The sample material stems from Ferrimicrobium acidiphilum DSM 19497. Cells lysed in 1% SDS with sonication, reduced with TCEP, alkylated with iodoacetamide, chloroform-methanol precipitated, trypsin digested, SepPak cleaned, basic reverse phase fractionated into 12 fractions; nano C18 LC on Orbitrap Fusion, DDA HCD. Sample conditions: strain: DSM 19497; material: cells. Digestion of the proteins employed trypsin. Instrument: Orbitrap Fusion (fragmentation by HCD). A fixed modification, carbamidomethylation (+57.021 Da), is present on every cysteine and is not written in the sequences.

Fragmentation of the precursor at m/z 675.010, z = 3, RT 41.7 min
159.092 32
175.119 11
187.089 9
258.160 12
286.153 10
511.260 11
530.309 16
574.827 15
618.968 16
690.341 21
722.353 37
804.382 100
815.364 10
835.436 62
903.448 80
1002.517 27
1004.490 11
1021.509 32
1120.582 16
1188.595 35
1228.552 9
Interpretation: EHLDNLIWVVNCNLQR
Confidence in the match: very high, 99%
Chemical formula: C88H139N27O26S; Share of listed intensity explained: 87%; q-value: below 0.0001; From protein: Pyruvate dehydrogenase E1 component (aceE, A0A0D8FY29); Protein positions: 302-317; Observed mass: 2022.008 Da; Residues whose order the peaks leave open: E1-L6, N13-Q15
Labelled peaks: 159.092 [Imm-W]; 175.119 [y1]; 286.153 [y2-17]; 511.260 [b8^2]; 530.309 [y4]; 690.341 [y5]; 722.353 [b6]; 804.382 [y6]; 835.436 [b7]; 903.448 [y7]; 1002.517 [y8]; 1004.490 [b8-17]; 1021.509 [b8]; 1120.582 [b9]; 1188.595 [y9]